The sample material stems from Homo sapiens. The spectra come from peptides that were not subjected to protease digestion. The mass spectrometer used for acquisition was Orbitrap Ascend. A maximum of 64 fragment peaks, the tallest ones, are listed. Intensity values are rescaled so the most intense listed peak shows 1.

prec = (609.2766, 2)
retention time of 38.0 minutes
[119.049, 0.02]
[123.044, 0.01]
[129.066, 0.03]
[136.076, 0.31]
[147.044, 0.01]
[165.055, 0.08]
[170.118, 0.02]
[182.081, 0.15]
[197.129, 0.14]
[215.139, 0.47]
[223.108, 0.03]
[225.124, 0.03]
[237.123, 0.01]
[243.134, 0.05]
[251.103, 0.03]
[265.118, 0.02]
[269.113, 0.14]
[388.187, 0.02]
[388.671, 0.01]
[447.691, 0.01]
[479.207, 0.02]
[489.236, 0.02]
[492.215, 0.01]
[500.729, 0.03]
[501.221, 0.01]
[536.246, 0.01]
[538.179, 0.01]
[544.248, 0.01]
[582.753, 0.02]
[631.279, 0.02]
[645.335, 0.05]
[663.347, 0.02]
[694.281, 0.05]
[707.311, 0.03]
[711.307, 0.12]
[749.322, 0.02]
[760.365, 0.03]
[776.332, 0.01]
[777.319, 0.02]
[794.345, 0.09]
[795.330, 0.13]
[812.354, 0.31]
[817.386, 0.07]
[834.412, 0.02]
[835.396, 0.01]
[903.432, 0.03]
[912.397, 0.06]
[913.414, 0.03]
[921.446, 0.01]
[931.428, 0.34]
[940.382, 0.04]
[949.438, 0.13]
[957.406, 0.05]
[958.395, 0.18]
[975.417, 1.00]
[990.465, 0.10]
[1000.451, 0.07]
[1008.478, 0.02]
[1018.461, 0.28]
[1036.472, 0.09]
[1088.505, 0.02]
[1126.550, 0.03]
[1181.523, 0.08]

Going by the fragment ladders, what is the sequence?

The neutral mass calculated from the precursor m/z 609.2766 and charge 2+ is 1216.539 Da.

Starting from water plus a proton (19.018), the y series reads from the C-terminus:
y1 182.081: +163.063 = Y
y2 269.113: +87.032 = S
y? 711.307: +442.194 = a gap (residues unknown)
y? 812.354: +101.047 = T
y? 975.417: +163.063 = Y
y? 1088.505: +113.088 = L/I
Subtract the last y ion from the whole peptide (MH+): 129.04 = E

b ladder, read from the N-terminal end, beginning with a proton (1.007):
b2 243.134: +242.127 = a gap (could be E + L/I, or K + N, in either order)
b? 663.347: +420.213 = a gap (residues unknown)
b? 835.396: +172.049 = a gap (could be D + G, in either order)
b? 949.438: +114.042 = N
b? 1036.472: +87.034 = S
Delta (MH+ - H2O - last b): 163.06 = Y

Between the cleavages of b 663.347 and y 711.307, by the precursor mass: 156.10 = R

Putting the steps together: ELYTR<172.049>NSY. This is not a full sequence. Mass does not tell L from I, so L stands for either.

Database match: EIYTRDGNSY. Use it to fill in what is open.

172.049 Da is DG, whose residues add up to 172.048.
Whole peptide: calculated 1216.536 Da, measured 1216.539.

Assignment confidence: confident
Peak labels: 136.076 (imm(Y)), 182.081 (y1), 215.139 (a2), 225.124 (b2-18), 237.123 (internal-YT-28), 243.134 (b2), 251.103 (y2-18), 265.118 (internal-YT), 269.113 (y2), 388.187 (b3-18), 479.207 (y8-18(2+)), 489.236 (b4-18), 536.246 (y9-17(2+)), 538.179 (y5-17), 645.335 (b5-18), 663.347 (b5), 694.281 (y6-17), 711.307 (y6), 760.365 (b6-18), 794.345 (y7-18), 795.330 (y7-17), 812.354 (y7), 817.386 (b7-18), 835.396 (b7), 921.446 (a8), 931.428 (b8-18), 949.438 (b8), 957.406 (y8-18), 958.395 (y8-17), 975.417 (y8), 1008.478 (a9), 1018.461 (b9-18), 1036.472 (b9), 1088.505 (y9)